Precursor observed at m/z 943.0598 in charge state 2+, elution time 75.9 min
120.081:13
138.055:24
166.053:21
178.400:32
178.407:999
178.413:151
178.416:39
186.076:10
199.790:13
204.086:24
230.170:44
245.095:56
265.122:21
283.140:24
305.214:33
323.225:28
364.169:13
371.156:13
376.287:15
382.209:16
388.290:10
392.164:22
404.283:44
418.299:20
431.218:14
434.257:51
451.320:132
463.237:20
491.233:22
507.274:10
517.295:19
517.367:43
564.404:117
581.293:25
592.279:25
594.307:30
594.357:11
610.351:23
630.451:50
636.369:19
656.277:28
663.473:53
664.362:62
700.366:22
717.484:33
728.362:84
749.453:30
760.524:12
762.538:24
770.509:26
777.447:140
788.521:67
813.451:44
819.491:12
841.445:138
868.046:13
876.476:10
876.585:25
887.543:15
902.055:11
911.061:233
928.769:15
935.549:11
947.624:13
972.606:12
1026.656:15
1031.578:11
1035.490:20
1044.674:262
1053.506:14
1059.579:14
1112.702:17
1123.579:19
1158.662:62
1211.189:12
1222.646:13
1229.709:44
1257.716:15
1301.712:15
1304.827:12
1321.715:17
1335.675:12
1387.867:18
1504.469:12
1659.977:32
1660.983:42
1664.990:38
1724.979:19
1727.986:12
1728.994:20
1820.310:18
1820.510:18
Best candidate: [TMTpro]-EM[Oxidation]FIPANVVLK[TMTpro] (prob. 99%)
Calculated monoisotopic mass: 1884.1040 Da; Error: +0.6 ppm; Backbone bonds with an ion: 10 of 10; Protein: Protein Hikeshi (HIKESHI, Q53FT3); Residues: 169-179; Species: Homo sapiens; Observed mass: 1884.105 Da; Cleavage: one end was not made by the enzyme; Order taken from the database: none
Ions assigned: 451.320 y(1)+, 564.404 y(2)+, 663.473 y(3)+, 762.538 y(4)+, 876.585 y(5)+, 947.624 y(6)+, 1044.674 y(7)+, 1304.827 y(9)+, 434.257 b(1)+, 581.293 b(2)+, 728.362 b(3)+, 841.445 b(4)+, 1123.579 b(7)+, 1222.646 b(8)+, 1321.715 b(9)+, 1387.867 y(10)-CH4SO+, 517.295 b(2)-CH4SO+, 664.362 b(3)-CH4SO+, 777.447 b(4)-CH4SO+, 1059.579 b(7)-CH4SO+, 1257.716 b(9)-CH4SO+, 700.366 a(3)+, 813.451 a(4)+, 911.061 parent-CH4SO++, 283.140 internal-PAN, 382.209 internal-PANV, 594.357 internal-PANVVL, 120.081 F immonium, 305.214 cleaved tag

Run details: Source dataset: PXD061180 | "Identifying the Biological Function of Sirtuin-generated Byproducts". Biological source: Homo sapiens. The sample: strain: HCT116; material: cell lysate; extract: soluble fraction after 48-58 °C heat gradient; multiplexed treatments: water control, O-acetyl-ADP-ribose, ADP-ribose, nicotinamide, NAD, AMP (1 mM each). Protein cleavage by trypsin. Mass spectrometer Orbitrap Fusion Lumos, fragmentation HCD.